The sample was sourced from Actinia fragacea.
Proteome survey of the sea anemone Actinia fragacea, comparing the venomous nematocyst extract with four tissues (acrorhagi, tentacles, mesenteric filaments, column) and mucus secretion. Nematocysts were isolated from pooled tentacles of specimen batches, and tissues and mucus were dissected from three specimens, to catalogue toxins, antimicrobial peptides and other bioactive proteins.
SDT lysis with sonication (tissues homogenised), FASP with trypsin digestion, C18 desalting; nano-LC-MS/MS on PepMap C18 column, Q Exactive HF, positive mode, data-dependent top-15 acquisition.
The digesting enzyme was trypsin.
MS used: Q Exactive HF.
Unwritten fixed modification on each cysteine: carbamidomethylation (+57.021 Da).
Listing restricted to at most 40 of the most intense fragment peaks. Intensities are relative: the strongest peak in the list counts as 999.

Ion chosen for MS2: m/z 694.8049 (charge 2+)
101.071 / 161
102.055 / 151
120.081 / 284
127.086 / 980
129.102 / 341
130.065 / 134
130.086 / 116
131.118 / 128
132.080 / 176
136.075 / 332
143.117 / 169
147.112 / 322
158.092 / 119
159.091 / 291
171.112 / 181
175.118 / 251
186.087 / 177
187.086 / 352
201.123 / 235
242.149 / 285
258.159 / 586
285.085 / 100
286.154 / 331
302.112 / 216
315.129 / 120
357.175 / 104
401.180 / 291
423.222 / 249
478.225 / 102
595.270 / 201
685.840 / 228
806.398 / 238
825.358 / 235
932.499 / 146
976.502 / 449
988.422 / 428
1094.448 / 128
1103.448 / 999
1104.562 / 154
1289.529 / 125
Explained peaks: 147.112 (y1), 423.222 (y3), 595.270 (y5), 825.358 (y7), 988.422 (y8), 1103.448 (y9), 1289.529 (y10), 286.154 (b2), 401.180 (b3), 129.102 (y1-H2O), 130.086 (y1-NH3), 258.159 (a2), 302.112 (internal WD), 102.055 (imm E), 120.081 (imm F), 136.075 (imm Y), 159.091 (imm W)
Rank 1: VWDYETGDFEK, probability 99%
Modifications: none | Elemental formula: C64H85N13O22 | Theoretical neutral mass: 1387.5932 Da | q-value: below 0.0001 | Observed mass: 1387.595 Da | Order not fixed by the main ion series: E5-T6, G7-D8, F9-E10